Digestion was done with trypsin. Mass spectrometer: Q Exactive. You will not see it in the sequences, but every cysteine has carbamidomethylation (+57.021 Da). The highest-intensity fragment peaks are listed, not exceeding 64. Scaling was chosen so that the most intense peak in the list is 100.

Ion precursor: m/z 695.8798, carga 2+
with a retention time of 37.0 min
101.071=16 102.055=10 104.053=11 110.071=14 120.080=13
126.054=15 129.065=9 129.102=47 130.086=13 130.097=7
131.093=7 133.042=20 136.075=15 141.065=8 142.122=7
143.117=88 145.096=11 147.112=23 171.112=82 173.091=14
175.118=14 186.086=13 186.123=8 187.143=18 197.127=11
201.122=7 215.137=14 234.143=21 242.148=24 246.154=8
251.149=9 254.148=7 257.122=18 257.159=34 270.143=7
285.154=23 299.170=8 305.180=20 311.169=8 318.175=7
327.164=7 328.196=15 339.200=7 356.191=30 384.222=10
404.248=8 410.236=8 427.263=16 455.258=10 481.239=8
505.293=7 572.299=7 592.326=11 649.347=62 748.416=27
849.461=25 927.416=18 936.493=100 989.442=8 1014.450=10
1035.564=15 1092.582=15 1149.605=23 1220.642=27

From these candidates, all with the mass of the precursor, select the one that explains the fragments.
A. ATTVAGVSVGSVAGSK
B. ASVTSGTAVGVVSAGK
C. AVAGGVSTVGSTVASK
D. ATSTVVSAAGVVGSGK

The answer is C. The b and y ion matches total 3 for A, 1 for B, 19 for C and 2 for D.

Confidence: 0.99
Matched peaks:
936.493 y10
143.117 a2
171.112 b2
649.347 y7
129.102 y1-H2O
356.191 b5
748.416 y8
1220.642 y14
849.461 y9
242.148 b3
147.112 y1
285.154 internal VAGG
1149.605 y13
234.143 y2
305.180 y3
101.071 internal AG-CO
427.263 a6
328.196 a5
1092.582 y12
1035.564 y11
130.086 y1-NH3
186.086 internal AGG
592.326 y6
455.258 b6
129.065 internal AG
404.248 y4
299.170 b4
201.122 internal TV
505.293 y5